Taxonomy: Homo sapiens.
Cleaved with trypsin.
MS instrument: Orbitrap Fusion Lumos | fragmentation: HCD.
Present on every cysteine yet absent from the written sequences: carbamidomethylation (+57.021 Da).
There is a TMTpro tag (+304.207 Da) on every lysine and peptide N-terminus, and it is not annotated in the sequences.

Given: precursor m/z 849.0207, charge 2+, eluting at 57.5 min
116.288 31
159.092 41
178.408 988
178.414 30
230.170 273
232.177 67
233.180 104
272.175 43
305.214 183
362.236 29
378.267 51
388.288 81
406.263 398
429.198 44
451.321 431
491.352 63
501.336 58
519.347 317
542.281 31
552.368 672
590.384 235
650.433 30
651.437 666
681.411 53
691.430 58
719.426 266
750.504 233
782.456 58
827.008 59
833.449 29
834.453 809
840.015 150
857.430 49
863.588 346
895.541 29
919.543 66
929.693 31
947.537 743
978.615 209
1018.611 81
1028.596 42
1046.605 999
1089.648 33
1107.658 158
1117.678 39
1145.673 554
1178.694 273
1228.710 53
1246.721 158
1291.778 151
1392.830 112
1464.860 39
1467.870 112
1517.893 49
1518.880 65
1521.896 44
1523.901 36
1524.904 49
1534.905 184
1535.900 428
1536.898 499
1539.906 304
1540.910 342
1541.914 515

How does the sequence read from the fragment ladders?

A precursor at m/z 849.0207 with charge 2+ means a neutral mass of 1696.027 Da.

Beginning at water plus a proton (19.018), read the y ions from the C-terminus:
y1 451.321: +432.303 = K(+304.21)
y2 552.368: +101.047 = T
y3 651.437: +99.069 = V
y4 750.504: +99.067 = V
y5 863.588: +113.084 = L/I
y6 978.615: +115.027 = D
y7 1107.658: +129.043 = E
y8 1178.694: +71.036 = A
y9 1291.778: +113.084 = L/I
Difference between MH+ and the last y ion: 405.26 = T with the terminal +304.21

In the b series, reading runs from the N-terminus and begins at a proton (1.007):
b1 406.263: +405.256 = T with the terminal +304.21
b2 519.347: +113.084 = L/I
b3 590.384: +71.037 = A
b4 719.426: +129.042 = E
b5 834.453: +115.027 = D
b6 947.537: +113.084 = L/I
b7 1046.605: +99.068 = V
b8 1145.673: +99.068 = V
b9 1246.721: +101.048 = T
Delta (MH+ - H2O - last b): 432.30 = K(+304.21)

Spectrum assigned to TIAEDLVVTK (calc. 1696.027 Da). Telling L from I takes more than these masses.

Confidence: confident, 99%
Marked peaks: 1046.605: b7; 834.453: b5; 947.537: b6; 552.368: y2; 651.437: y3; 1145.673: b8; 451.321: y1; 406.263: b1; 863.588: y5; 519.347: b2; 1178.694: y8; 719.426: b4; 590.384: b3; 750.504: y4; 978.615: y6; 305.214: whole tag; 1107.658: y7; 1246.721: b9; 1291.778: y9; 840.015: parent-H2O 2+; 1018.611: a7; 919.543: a6; 491.352: a2; 691.430: a4; 501.336: b2-H2O; 1228.710: b9-H2O; 378.267: a1; 429.198: internal-IAED; 1028.596: b7-H2O; 1117.678: a8; 1089.648: y7-H2O